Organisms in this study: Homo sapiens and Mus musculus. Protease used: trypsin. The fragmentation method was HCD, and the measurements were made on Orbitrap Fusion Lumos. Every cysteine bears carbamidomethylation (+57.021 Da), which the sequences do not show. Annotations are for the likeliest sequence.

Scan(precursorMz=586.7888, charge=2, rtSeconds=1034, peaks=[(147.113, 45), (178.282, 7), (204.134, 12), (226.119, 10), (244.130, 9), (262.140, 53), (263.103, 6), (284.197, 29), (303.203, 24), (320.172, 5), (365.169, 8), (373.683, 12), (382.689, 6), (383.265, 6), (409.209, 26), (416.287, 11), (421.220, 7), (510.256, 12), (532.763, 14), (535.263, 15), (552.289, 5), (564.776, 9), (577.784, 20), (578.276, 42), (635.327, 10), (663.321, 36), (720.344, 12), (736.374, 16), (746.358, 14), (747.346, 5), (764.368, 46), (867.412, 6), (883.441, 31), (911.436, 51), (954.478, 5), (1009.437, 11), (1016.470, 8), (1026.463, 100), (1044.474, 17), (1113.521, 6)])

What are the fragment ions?
147.113 is y(1) +K, 262.140 is y(2) +D, 409.209 is y(3) +F, 510.256 is y(4) +T, 1016.470 is y(8), 320.172 is b(2) +RY, 421.220 is b(3) +T, 535.263 is b(4) +N, 663.321 is b(5) +Q, 764.368 is b(6) +T, 382.689 is b(6)²⁺, 911.436 is b(7) +F, 1026.463 is b(8) +D, 244.130 is y(2)-H2O, 746.358 is b(6)-H2O, 747.346 is b(6)-NH3, 373.683 is b(6)-H2O²⁺, 1009.437 is b(8)-NH3, 635.327 is a(5), 736.374 is a(6), 883.441 is a(7), 577.784 is p-H2O²⁺, 578.276 is p-NH3²⁺, 263.103 is internal FD

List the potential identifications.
{"RYTNQTFDK": 0.99}

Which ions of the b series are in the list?
b2, b3, b4, b5, b6, b7 and b8.

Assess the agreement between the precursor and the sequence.
A theoretical m/z of 586.7884 puts the error at +0.7 ppm.

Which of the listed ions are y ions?
y1, y2, y3, y4 and y8.